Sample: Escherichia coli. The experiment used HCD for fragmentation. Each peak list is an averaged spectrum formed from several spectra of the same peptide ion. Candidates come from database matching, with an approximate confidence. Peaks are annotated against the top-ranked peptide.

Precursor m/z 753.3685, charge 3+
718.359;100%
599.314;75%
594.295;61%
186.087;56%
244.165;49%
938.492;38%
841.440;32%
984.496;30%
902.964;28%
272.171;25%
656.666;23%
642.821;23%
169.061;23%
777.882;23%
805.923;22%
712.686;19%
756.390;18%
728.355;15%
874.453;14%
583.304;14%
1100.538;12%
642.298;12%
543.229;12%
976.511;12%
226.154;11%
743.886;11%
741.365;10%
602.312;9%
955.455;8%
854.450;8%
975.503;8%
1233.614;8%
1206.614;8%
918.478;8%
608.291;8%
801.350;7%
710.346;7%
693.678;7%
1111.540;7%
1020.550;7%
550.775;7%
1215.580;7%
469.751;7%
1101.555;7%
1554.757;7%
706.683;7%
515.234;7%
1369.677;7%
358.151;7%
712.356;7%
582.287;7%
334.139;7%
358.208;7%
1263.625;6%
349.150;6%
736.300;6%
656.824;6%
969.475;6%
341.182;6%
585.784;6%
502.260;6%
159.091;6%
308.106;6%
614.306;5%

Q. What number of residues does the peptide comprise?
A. Length: 20 residues.

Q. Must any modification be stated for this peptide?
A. Yes, the following: carbamidomethylation on Y11.

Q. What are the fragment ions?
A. 169.061 b2-NH3+; 186.087 b2+; 226.154 y2-H2O+; 244.165 y2+; 341.182 y3-NH3+; 349.150 b3+; 358.151 internal YGH; 358.208 y3+; 469.751 y9++; 502.260 y5+; 515.234 a5+; 543.229 b5+; 582.287 y6-NH3+; 599.314 y6+; 614.306 a6+; 642.298 b6+; 710.346 y7-H2O+; 728.355 y7+; 741.365 b7+; 841.440 y8+; 854.450 b8+; 938.492 y9+; 969.475 b9+

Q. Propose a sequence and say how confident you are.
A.
1) GQYGHVVIDMY[Carbamidomethyl]PLEPGSNPK	99%

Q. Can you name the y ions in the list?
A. y2, y3, y5, y6, y7, y8 and y9.